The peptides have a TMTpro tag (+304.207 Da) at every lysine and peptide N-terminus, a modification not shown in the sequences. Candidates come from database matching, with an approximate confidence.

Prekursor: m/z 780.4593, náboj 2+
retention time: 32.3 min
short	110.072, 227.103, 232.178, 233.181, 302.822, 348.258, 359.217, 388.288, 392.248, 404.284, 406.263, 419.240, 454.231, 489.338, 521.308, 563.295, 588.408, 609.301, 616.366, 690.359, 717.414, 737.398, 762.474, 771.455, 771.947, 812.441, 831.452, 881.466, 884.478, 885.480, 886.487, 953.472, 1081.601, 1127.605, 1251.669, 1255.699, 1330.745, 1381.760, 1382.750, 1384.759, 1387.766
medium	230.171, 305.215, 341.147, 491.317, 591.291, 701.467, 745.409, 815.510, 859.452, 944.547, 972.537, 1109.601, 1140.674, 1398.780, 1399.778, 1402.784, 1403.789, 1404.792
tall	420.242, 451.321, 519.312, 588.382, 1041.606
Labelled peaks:
  110.072 H immonium
  227.103 int(PE)
  305.215 tag ion
  341.147 int(PEN)
  392.248 a1
  420.242 b1
  451.321 y1
  454.231 int(PENL)
  491.317 a2
  519.312 b2
  521.308 y6++
  588.382 y2
  591.291 int(PENLH)
  616.366 b3
  701.467 y3
  717.414 a4
  745.409 b4
  771.455 precursor-H2O++
  771.947 precursor-NH3++
  815.510 y4
  831.452 a5
  859.452 b5
  944.547 y5
  972.537 b6
  1041.606 y6
  1081.601 a7
  1109.601 b7
  1140.674 y7
Sequence: DVPENLHK, probability 99%
PTMs: only the fixed ones
Chemical formula: C57[13C]14H116N14[15N]4O20
Share of listed intensity explained: 70%
Backbone bonds with an ion: 7 of 7
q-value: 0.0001
Species: Mus musculus
Neutral mass: 1558.904 Da
Residues the ladder does not order: none

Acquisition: Organism of origin: Mus musculus. Recorded for this sample: run type: fraction series; material: liver; fraction: 31. Proteins were cut into peptides with trypsin. Acquisition: HCD on Orbitrap Exploris 480.